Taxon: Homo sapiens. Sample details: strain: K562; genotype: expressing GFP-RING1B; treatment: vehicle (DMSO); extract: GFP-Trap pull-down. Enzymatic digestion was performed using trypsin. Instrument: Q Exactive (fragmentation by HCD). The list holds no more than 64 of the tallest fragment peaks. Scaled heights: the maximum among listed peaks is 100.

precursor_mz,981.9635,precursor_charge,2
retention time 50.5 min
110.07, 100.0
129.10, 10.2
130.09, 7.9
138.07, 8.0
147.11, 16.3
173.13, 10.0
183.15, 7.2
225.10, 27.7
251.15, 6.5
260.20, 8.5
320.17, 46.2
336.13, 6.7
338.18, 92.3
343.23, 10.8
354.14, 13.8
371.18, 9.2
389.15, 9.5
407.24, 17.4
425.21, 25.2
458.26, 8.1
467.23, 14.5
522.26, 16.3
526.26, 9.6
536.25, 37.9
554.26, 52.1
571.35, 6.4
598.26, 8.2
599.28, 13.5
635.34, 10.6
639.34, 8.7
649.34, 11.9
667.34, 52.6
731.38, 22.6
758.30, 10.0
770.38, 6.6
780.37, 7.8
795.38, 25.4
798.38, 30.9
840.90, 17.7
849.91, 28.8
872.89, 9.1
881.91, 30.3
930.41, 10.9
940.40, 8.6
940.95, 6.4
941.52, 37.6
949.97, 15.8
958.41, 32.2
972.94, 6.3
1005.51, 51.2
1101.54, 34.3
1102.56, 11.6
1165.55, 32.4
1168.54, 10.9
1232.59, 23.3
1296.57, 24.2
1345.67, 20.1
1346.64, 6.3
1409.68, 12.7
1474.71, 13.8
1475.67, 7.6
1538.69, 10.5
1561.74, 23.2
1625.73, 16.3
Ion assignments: {"147.11": "y1 +K", "260.20": "y2 +L", "407.24": "y3 +M[Oxidation]", "522.26": "y4 +D", "635.34": "y5 +L", "795.38": "y6 +C[Carbamidomethyl]", "1005.51": "y8 +PI", "1165.55": "y9 +C[Carbamidomethyl]", "1296.57": "y10 +M", "1409.68": "y11 +L", "1625.73": "y13 +SE", "881.91": "y14++ +H", "338.18": "b3 +SLH", "425.21": "b4 +S", "554.26": "b5 +E", "667.34": "b6 +L", "798.38": "b7 +M", "958.41": "b8 +C[Carbamidomethyl]", "1168.54": "b10 +PI", "129.10": "y1-H2O", "130.09": "y1-NH3", "343.23": "y3-CH4SO", "458.26": "y4-CH4SO", "571.35": "y5-CH4SO", "731.38": "y6-CH4SO", "941.52": "y8-CH4SO", "1101.54": "y9-CH4SO", "1232.59": "y10-CH4SO", "1345.67": "y11-CH4SO", "1474.71": "y12-CH4SO", "1561.74": "y13-CH4SO", "849.91": "y14-CH4SO++", "872.89": "y14-H2O++", "320.17": "b3-H2O", "536.25": "b5-H2O", "649.34": "b6-H2O", "780.37": "b7-H2O", "940.40": "b8-H2O", "173.13": "a2", "526.26": "a5", "639.34": "a6", "770.38": "a7", "930.41": "a8", "949.97": "parent-CH4SO++", "225.10": "HS internal", "251.15": "LH internal", "336.13": "HSE-H2O internal", "354.14": "HSE internal", "371.18": "C[Carbamidomethyl]PI internal", "389.15": "C[Carbamidomethyl]LD internal", "467.23": "LHSE internal", "599.28": "PIC[Carbamidomethyl]LD internal", "110.07": "immonium H"}
Peptide call: SLHSELMC[Carbamidomethyl]PIC[Carbamidomethyl]LDM[Oxidation]LK (prob. 99%)
Mods: carbamidomethylation on C8, carbamidomethylation on C11 and oxidation on M14
Formula: C82H139N21O26S4
Bonds covered: 13 of 15
Residues whose order the peaks leave open: S1-L2, P9-I10